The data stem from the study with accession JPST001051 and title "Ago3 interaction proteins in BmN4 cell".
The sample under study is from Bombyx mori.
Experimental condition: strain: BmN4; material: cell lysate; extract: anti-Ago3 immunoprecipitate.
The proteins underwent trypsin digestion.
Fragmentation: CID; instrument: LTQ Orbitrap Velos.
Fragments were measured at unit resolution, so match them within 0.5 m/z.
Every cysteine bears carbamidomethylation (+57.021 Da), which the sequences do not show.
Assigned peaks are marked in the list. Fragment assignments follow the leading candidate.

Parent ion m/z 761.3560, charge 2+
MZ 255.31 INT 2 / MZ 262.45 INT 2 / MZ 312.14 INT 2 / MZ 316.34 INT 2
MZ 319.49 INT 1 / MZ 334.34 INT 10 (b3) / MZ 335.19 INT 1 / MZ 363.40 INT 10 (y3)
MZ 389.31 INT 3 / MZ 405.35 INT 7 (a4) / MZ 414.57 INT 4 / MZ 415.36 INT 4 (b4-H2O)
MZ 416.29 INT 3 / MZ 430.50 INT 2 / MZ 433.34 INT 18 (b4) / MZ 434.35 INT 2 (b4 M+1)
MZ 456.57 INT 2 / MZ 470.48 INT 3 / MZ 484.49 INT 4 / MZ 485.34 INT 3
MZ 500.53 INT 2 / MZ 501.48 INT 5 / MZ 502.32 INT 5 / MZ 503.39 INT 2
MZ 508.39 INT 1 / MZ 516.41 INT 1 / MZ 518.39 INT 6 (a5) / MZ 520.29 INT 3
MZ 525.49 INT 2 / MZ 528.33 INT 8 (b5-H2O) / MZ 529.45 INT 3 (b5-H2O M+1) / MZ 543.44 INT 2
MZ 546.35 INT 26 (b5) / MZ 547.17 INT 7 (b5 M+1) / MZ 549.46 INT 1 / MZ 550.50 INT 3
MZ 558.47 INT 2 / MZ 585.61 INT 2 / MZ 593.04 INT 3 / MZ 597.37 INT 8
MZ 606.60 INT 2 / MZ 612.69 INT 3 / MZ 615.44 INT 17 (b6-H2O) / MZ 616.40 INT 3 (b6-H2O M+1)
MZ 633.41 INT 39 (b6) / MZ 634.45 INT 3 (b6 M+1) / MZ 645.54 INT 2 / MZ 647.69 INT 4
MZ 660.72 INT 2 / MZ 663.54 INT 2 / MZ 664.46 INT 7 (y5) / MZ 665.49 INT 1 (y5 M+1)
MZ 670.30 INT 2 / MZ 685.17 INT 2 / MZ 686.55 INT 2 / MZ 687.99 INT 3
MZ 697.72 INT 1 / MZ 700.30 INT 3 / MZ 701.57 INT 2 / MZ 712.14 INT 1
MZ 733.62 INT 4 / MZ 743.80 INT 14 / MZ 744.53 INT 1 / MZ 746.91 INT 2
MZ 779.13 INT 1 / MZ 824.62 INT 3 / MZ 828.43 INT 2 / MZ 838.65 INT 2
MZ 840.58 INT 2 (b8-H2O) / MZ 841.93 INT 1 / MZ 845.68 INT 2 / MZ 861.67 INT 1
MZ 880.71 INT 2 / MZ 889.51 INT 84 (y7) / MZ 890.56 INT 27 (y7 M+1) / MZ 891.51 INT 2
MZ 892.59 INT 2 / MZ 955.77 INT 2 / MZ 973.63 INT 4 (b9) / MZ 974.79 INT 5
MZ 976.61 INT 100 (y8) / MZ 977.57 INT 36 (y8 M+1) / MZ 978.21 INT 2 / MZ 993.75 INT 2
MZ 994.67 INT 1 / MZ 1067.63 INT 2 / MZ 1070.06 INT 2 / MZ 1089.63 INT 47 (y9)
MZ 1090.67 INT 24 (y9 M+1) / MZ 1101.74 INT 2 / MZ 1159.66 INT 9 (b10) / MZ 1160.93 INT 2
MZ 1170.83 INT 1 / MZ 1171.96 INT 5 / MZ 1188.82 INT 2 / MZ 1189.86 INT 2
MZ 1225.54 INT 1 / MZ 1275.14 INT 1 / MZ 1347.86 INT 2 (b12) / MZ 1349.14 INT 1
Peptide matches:
  SDMVLSPQDWTSR - firm
Modified residues: none
Chemical formula: C64H100N18O23S
Calculated monoisotopic mass: 1520.6929 Da
Precursor error: +3.0 ppm
Intensity explained: 74%
Bonds covered: 8 of 12
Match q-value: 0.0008
Neutral mass: 1520.697 Da